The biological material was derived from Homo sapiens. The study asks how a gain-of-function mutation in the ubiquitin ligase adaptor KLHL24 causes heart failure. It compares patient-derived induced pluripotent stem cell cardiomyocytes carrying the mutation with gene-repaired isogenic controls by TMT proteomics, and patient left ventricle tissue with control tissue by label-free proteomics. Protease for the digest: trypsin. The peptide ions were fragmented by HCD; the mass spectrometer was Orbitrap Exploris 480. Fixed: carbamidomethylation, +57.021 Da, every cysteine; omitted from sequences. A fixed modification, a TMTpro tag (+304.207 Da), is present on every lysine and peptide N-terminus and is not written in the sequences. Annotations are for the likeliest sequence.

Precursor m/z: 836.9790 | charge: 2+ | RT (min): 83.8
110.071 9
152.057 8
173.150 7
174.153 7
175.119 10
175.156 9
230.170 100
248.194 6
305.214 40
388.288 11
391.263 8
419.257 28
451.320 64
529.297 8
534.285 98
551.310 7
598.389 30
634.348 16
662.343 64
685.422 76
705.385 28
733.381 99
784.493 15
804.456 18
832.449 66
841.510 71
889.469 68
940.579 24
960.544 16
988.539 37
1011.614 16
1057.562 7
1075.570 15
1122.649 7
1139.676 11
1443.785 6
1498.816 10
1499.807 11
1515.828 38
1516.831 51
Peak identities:
451.320,y1
598.389,y2
685.422,y3
784.493,y4
841.510,y5
940.579,y6
1011.614,y7
1139.676,y8
419.257,b1
534.285,b2
662.343,b3
733.381,b4
832.449,b5
889.469,b6
988.539,b7
1075.570,b8
1122.649,y8-17
1057.562,b8-18
391.263,a1
634.348,a3
705.385,a4
804.456,a5
960.544,a7
305.214,tag ion
Ranked matches:
* NDQAVGVSFK, 0.99
Theoretical neutral mass: 1671.9441 Da
Precursor mass error: -0.4 ppm
Intensity explained: 76%
Bond coverage: 9 of 9
Precursor neutral mass: 1671.943 Da